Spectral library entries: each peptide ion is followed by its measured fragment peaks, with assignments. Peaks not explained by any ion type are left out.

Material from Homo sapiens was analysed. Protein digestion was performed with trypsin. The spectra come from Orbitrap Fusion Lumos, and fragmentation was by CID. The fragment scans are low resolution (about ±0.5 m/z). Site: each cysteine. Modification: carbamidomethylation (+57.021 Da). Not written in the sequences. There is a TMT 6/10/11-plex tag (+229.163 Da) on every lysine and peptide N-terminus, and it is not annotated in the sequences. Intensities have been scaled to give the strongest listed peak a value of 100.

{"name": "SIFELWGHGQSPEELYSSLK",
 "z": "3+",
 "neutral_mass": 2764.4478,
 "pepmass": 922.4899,
 "data": [[376.19, 17, "y1"], [489.38, 14, "y2"], [576.43, 24, "y3"], [600.80, 21, "b8^2"], [663.44, 65, "y4"], [664.45, 28, "y4 M+1"], [693.01, 94, "b10^2"], [706.45, 39, "b4"], [707.50, 15, "b4 M+1"], [727.59, 100, "b11-18^2"], [736.48, 92, "b11^2"], [819.47, 30, "b5"], [820.50, 20, "b5 M+1"], [826.50, 75, "y5"], [827.51, 29, "y5 M+1"], [849.72, 35, "b13^2"], [852.72, 32, "y13^2"], [881.11, 35, "y14^2"], [914.22, 23, "b14^2"], [939.58, 36, "y6"], [940.68, 17, "y6 M+1"], [961.62, 22, "b15-18^2"], [970.73, 82, "b15^2"], [974.45, 18, "y15^2"], [1005.54, 32, "b6"], [1006.57, 18, "b6 M+1"], [1030.75, 17, "y16^2"], [1051.89, 27, "b16^2"], [1062.65, 57, "b7"], [1063.59, 25, "b7 M+1"], [1068.65, 24, "y7"], [1096.02, 14, "b17^2"], [1130.20, 22, "b18-18^2"], [1168.72, 21, "y18^2"], [1186.82, 13, "b19-18^2"], [1199.62, 18, "b8"], [1200.63, 13, "b8 M+1"], [1294.71, 100, "y9"], [1295.78, 69, "y9 M+1"], [1381.76, 46, "y10"], [1382.76, 24, "y10 M+1"], [1566.72, 20, "y12"]]}
How sure: very strong